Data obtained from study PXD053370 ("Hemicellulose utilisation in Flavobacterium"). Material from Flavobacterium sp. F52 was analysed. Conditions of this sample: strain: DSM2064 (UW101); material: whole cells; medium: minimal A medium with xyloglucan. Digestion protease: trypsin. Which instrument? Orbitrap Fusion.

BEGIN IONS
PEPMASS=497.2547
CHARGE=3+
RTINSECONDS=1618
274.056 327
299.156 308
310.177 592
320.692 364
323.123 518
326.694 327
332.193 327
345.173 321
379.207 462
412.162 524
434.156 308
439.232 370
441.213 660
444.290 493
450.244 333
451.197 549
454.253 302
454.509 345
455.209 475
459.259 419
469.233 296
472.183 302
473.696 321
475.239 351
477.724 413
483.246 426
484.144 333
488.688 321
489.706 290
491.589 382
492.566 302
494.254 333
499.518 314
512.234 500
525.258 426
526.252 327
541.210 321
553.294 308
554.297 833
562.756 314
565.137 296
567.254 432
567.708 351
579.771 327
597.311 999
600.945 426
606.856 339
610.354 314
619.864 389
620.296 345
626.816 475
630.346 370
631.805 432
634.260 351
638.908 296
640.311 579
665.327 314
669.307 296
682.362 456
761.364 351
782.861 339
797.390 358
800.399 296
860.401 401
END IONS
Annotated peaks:
y2 +YK: 310.177
y3 +M: 441.213
y4 +L: 554.297
y5 +Q: 682.362
b3 +LQH: 379.207
b4 +A: 450.244
b5 +F: 597.311
b5^2: 299.156
y5-NH3: 665.327
Top candidate: LQHAFPNQLMYK (prob. 0.90)
Mods: none
Calculated monoisotopic mass: 1488.7548 Da
Share of listed intensity explained: 20%
Observed mass: 1488.742 Da